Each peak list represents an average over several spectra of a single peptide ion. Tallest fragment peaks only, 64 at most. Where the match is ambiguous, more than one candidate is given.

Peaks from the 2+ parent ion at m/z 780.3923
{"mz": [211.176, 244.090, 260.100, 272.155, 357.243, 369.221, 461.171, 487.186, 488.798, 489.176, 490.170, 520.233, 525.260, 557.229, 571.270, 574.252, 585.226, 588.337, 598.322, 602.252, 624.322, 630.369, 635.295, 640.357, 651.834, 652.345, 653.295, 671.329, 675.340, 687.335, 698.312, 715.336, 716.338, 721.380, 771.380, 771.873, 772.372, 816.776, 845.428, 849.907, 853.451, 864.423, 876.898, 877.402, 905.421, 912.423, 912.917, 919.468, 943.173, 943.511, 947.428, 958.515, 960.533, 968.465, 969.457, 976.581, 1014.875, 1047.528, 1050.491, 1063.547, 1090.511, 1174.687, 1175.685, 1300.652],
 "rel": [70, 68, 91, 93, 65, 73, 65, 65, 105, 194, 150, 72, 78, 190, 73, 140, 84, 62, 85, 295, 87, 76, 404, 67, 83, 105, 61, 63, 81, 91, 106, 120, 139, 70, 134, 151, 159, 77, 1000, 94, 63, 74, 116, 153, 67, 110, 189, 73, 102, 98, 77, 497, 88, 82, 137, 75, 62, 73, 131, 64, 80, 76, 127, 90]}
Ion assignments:
635.295: y5
845.428: y7
958.515: y8
1300.652: y11
260.100: b2
489.176: b4
602.252: b5
715.336: b6
520.233: y4-H2O
585.226: b5-NH3
698.312: b6-NH3
461.171: a4
574.252: a5
687.335: a6
771.380: p-H2O(2+)
771.873: p-NH3(2+)
772.372: p-NH3(2+) iso1
Peptide candidates: {"C(cam)VDNILPLPEDFK": "high"}
Mods: carbamidomethylation on C1 | Chemical formula: C70H110N16O22S | Explained intensity: 46% | Backbone bonds with an ion: 5 of 12 | Order not fixed by the main ion series: C1-V2, D3-N4, P7-L8, P9-K13

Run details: The sample was taken from Zea mays. Fragmentation: CID.